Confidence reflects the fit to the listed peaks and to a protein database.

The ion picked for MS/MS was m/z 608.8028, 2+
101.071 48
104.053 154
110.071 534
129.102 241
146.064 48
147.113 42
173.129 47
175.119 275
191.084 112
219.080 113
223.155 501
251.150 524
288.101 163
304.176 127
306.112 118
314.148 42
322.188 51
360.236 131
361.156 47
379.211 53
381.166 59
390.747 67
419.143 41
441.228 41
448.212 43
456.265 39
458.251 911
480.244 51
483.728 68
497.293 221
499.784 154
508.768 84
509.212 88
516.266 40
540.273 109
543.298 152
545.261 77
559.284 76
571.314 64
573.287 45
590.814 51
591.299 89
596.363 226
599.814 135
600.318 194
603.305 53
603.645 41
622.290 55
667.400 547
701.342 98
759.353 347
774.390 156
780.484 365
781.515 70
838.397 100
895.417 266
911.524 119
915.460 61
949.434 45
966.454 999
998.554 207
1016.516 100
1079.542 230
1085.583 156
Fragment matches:
  175.12 y1 +R
  458.25 y3 +PW
  701.34 y5 +QD
  838.40 y6 +H
  895.42 y7 +G
  448.21 y7 2+
  966.45 y8 +A
  483.73 y8 2+
  1079.54 y9 +L
  540.27 y9 2+
  251.15 b2 +HL
  322.19 b3 +A
  379.21 b4 +G
  516.27 b5 +H
  759.35 b7 +QD
  441.23 y3-NH3
  949.43 y8-NH3
  304.18 b3-H2O
  223.16 a2
  101.07 imm Q
  110.07 imm H
Proposed peptides: {"HLAGHQDPWR": 0.99}
Calculated mass: 1215.5897 Da
Backbone bonds with an ion: 7 of 9
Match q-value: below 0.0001
Taxon: Akkermansia muciniphila
Measured neutral mass: 1215.591 Da
Residues whose order the peaks leave open: Q6-D7, P8-W9

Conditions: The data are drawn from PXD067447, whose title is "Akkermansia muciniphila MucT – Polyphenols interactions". Sample organism: Akkermansia muciniphila ATCC BAA-835. Experimental condition: strain: MucT (ATCC BAA-835); material: cells; medium: basal medium; treatment: vehicle control; time: 21 h. Peptides were produced with trypsin as the protease. Instrument: Orbitrap Exploris 480; fragmentation: HCD.